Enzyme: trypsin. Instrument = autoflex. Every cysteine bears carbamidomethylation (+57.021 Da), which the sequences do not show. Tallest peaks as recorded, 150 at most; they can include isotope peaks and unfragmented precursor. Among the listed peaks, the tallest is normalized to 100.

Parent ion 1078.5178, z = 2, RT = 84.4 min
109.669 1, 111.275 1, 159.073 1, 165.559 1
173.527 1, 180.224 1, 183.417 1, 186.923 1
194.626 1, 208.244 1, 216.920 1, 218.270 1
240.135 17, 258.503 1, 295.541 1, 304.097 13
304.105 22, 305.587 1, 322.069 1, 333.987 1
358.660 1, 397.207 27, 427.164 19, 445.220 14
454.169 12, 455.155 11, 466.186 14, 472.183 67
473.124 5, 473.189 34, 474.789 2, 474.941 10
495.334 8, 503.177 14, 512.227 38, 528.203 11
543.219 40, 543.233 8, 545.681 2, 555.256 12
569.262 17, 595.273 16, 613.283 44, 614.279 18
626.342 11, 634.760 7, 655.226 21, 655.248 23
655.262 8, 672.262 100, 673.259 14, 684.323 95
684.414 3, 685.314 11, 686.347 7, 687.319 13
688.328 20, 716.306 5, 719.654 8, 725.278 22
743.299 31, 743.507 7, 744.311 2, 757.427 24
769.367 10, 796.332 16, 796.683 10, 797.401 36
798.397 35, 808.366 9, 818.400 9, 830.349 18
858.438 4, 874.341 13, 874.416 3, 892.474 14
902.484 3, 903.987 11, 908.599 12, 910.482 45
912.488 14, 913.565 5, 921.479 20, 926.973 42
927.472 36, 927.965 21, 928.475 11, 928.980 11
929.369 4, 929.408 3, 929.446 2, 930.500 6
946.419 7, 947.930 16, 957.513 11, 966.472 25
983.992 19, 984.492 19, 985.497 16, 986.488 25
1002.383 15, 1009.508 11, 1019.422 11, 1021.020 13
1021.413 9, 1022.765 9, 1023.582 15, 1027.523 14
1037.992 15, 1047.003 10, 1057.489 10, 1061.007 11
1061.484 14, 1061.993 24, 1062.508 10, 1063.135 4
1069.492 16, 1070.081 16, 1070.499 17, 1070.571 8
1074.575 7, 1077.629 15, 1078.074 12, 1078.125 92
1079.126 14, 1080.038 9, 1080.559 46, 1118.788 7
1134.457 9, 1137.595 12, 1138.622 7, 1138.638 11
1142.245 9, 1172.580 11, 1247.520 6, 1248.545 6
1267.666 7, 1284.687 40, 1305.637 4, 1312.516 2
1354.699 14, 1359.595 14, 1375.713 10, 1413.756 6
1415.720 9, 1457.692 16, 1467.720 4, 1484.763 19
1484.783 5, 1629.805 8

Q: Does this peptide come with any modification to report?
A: Yes. The peptide carries the following: acetylation on the N-terminus and oxidation on M1.

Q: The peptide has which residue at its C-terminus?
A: Residue: lysine (K).

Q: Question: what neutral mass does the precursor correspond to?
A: 2155.021 Da, i.e. (m/z − 1.00728) × 2.

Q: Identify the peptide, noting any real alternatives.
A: [Acetyl]-M[Oxidation]NPAAEAEFNILLATDSYK
Confidence: 0.99

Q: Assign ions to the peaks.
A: 397.207 [y3]; 512.227 [y4]; 613.283 [y5]; 684.323 [y6]; 797.401 [y7]; 910.482 [y8]; 1023.582 [y9]; 1137.595 [y10]; 1284.687 [y11]; 1484.763 [y13]; 926.973 [y17(2+)]; 983.992 [y18(2+)]; 304.097 [b2]; 472.183 [b4]; 543.219 [b5]; 672.262 [b6]; 743.299 [b7]; 1019.422 [b9]; 595.273 [y5-18]; 892.474 [y8-18]; 1267.666 [y11-17]; 1467.720 [y13-17]; 454.169 [b4-18]; 455.155 [b4-17]; 655.248 [b6-17]; 725.278 [b7-18]; 1002.383 [b9-17]; 1069.492 [p-18(2+)]; 240.135 [int. PAA]; 473.189 [b4 M+1]; 798.397 [y7 M+1]; 927.472 [y17(2+) M+1]; 927.965 [y17(2+) M+2]; 928.475 [y17(2+) M+3]; 984.492 [y18(2+) M+1]

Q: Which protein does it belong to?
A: Nicotinamide phosphoribosyltransferase (NAMPT, P43490), residues 1 to 19.

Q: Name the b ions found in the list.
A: b2, b4, b5, b6, b7 and b9.